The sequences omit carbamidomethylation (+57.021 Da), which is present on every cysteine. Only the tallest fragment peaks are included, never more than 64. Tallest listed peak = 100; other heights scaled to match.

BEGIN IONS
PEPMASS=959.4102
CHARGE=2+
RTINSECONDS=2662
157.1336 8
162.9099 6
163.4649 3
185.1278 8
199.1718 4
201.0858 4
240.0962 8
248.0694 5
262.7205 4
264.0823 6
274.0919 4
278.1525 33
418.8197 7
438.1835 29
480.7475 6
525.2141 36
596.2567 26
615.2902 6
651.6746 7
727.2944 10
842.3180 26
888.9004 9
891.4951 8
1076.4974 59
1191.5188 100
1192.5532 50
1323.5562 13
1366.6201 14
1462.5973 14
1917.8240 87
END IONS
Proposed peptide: LAEQAERYDDMASCMK
ID confidence: very likely, 90%
PTMs: only the fixed ones
Molecular formula: C77H124N22O29S3
Calculated monoisotopic mass: 1916.8067 Da
Intensity explained: 57%
Bond coverage: 7 of 15
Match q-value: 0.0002
Fragment annotation:
b10 1191.5188
b9 1076.4974
y4 525.2141
y2 278.1525
y3 438.1835
y5 596.2567
y7 842.3180
y6 727.2944
b2 185.1278
a2 157.1336
int. SC 248.0694
int. AE 201.0858

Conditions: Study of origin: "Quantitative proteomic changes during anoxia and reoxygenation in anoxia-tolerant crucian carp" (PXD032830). Sample details: organism: Carassius carassius. The peptides come from proteins digested with trypsin. The mass spectrometer was Q Exactive.